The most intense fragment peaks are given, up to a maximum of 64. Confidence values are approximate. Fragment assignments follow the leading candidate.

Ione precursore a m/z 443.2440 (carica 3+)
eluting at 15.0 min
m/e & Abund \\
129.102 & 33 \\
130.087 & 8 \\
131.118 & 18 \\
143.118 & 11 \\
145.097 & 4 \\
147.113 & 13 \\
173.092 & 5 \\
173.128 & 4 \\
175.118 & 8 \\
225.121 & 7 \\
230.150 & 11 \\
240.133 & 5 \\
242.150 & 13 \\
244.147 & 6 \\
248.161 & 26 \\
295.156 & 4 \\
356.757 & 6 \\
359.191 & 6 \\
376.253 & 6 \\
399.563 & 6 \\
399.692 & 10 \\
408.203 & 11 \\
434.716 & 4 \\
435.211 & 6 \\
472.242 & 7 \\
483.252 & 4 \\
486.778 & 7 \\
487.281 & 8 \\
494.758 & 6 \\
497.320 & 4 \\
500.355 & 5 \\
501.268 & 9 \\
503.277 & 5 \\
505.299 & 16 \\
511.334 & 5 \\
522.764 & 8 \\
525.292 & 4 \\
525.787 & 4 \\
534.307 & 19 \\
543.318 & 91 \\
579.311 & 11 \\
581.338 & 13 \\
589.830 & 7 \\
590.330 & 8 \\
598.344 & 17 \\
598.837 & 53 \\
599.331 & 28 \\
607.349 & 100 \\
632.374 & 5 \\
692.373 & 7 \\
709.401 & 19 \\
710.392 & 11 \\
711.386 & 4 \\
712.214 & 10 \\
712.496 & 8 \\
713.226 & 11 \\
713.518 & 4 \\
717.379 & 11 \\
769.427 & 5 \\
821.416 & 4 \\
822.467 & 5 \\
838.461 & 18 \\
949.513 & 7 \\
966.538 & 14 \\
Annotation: y(1) +R 175.12 | y(5) 632.37 | y(6) +H 769.43 | y(7)++ +C[+71.0371] 472.24 | y(8)++ +T 522.76 | y(9)++ +L 579.31 | y(4)-H2O 501.27 | a(2) 143.12
Top candidate: GLLTC[+71.0371]HIDTKR (prob. 40%)
Observed mass: 1326.710 Da

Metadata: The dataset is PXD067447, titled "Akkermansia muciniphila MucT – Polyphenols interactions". The sample material stems from Akkermansia muciniphila ATCC BAA-835. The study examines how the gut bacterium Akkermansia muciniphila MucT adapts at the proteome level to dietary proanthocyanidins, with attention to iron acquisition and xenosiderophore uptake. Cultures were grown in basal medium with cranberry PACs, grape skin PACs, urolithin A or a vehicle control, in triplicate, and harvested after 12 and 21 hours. Conditions of this sample: strain: MucT (ATCC BAA-835); material: cells; medium: basal medium; treatment: vehicle control; time: 21 h. The peptides come from proteins digested with trypsin. Instrument used: Orbitrap Exploris 480. Fragmentation used: HCD.